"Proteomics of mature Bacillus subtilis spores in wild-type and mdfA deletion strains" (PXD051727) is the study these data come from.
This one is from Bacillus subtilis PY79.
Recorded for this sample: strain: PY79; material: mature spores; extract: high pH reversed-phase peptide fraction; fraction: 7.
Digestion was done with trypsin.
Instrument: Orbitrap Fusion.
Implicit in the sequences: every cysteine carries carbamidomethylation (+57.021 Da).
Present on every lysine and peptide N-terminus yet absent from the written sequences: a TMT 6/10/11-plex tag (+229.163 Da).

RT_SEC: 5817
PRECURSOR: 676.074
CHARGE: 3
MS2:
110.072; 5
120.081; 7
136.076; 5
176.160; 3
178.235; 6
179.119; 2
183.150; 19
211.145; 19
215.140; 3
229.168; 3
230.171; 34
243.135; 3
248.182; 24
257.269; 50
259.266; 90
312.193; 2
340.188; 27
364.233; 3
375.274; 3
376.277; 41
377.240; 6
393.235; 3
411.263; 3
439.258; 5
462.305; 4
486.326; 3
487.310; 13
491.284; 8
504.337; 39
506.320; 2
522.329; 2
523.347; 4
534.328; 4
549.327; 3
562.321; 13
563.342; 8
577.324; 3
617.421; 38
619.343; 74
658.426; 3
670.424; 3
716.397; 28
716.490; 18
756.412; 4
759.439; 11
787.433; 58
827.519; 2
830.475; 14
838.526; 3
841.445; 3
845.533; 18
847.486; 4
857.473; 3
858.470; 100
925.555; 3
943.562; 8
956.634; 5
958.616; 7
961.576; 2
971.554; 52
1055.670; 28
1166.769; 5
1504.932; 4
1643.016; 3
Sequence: FNAGPAALPLEVLQK (confidence 99%)
Chemical formula: C89[13C]8H158N20[15N]2O24
Calculated monoisotopic mass: 2025.2028 Da
Intensity explained: 72%
Cleavages seen: 14 of 14
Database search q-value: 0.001
Source protein: Phosphoserine aminotransferase (serC, P80862)
Protein's organism: Bacillus subtilis
Termini: one end was not made by the enzyme
Order not fixed by the main ion series: none
Fragment annotation: {"376.277": "y1 +K", "504.337": "y2 +Q", "617.421": "y3 +L", "716.490": "y4 +V", "845.533": "y5 +E", "958.616": "y6 +L", "1055.670": "y7 +P", "377.240": "b1 +F", "491.284": "b2 +N", "562.321": "b3 +A", "619.343": "b4 +G", "716.397": "b5 +P", "787.433": "b6 +A", "858.470": "b7 +A", "971.554": "b8 +L", "486.326": "y2-H2O", "487.310": "y2-NH3", "827.519": "y5-H2O", "841.445": "b7-NH3", "534.328": "a3", "759.439": "a6", "830.475": "a7", "943.562": "a8", "183.150": "int. LP-CO", "211.145": "int. LP", "215.140": "int. LE-CO", "243.135": "int. LE", "340.188": "int. PLE", "439.258": "int. PLEV", "120.081": "imm(F)", "230.171": "tag ion"}